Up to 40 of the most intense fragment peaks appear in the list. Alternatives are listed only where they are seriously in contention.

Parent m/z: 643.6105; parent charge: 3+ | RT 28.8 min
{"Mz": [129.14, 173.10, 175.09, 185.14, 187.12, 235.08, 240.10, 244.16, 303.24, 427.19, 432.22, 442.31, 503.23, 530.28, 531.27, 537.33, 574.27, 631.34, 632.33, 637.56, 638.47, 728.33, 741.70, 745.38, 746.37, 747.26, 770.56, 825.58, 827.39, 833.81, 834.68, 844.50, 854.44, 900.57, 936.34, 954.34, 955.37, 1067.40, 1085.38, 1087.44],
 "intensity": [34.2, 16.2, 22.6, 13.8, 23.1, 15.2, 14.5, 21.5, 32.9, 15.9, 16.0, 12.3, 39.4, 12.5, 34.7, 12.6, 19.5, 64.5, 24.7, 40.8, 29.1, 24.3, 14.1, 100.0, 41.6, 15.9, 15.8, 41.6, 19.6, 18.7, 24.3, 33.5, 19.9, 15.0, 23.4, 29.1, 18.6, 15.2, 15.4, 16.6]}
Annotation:
y(1) +R: 175.09
y(2) +Q: 303.24
y(3) +E: 432.22
y(4) +A: 503.23
y(5) +A: 574.27
y(6) +G: 631.34
y(7) +N: 745.38
y(8) +V: 844.50
b(9): 954.34
b(10) +M: 1085.38
y(7)-17: 728.33
y(8)-17: 827.39
b(2)-18: 185.14
b(9)-18: 936.34
b(10)-18: 1067.40
precursor-18(3+): 637.56
y(6)+i: 632.33
y(7)+i: 746.37
b(9)+i: 955.37
Top candidate: MAGTM[+15.9949]ETSEMVNGAAEQR - low, 60%; or M[+15.9949]AGTMETSEMVNGAAEQR - very low, 30%; or MAGTMETSEM[+15.9949]VNGAAEQR - very low, 5%
Positional isomers that this scan does not fully resolve.
Protein: Spectrin beta chain, non-erythrocytic 1 (Sptbn1, Q62261)
Organism: Mus musculus
Measured neutral mass: 1927.810 Da

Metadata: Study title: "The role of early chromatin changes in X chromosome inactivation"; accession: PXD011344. Taxonomy: Mus musculus. Conditions of this sample: strain: TX1072 female embryonic stem cell line or derived clone; material: embryonic stem cell nuclear extract; extract: anti-FLAG immunoprecipitation, on-bead digest. Protein cleavage by trypsin. How were the spectra acquired? On Orbitrap Fusion, using HCD. Fragment m/z values are accurate only to about 0.5.